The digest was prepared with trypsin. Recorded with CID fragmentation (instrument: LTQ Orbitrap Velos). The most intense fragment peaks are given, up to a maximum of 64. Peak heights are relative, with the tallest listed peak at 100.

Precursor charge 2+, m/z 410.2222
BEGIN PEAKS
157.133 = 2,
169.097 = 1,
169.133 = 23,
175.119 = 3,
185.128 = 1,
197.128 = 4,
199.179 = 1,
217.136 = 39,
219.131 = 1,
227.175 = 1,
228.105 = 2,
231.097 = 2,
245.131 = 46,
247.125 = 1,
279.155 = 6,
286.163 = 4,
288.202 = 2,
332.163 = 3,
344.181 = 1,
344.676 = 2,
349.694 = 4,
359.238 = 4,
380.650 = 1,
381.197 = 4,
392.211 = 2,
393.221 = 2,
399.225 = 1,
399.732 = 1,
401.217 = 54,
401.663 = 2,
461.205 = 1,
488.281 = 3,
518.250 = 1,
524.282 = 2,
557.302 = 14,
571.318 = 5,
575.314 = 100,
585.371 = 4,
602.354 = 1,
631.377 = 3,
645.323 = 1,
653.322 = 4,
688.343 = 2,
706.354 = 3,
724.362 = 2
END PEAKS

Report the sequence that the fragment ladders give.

Precursor m/z 410.2222, charge 2+, neutral mass 818.430 Da.

From a start of water plus a proton (19.018), the y ions read from the C-terminal end:
y1 175.119: +156.101 = R
y2 288.202: +113.083 = L/I
y3 359.238: +71.036 = A
y4 488.281: +129.043 = maybe E
y5 575.314: +87.033 = S
y6 706.354: +131.040 = M
What is left from the last y ion to MH+: 113.08 = L/I

b series from the N-terminal end, starting value H+ (1.007):
b2 245.131: +244.124 = possibly F + P, or L/I + M
b3 332.163: +87.032 = S
b4 461.205: +129.042 = maybe E
b6 645.323: +184.118 = possibly A + L/I
Remainder from the last b ion to MH+ minus water: 156.10 = R

From these steps alone: LMS{129.042}ALR. L = Leu or Ile.

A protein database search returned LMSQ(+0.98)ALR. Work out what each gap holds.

The gap of 129.042 is Q(+0.98), calculated 129.043.
Peptide mass: 818.432 Da (calculated).

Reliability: 0.99
Peak identities: AL-28 internal (157.133) | y1 (175.119) | AL internal (185.128) | a2 (217.136) | b2 (245.131) | y5-18(2+) (279.155) | y2 (288.202) | b3 (332.163) | y6-18(2+) (344.676) | y3 (359.238) | prec-18(2+) (401.217) | b4 (461.205) | y4 (488.281) | y5-18 (557.302) | y5 (575.314) | b6 (645.323) | y6-18 (688.343) | y6 (706.354)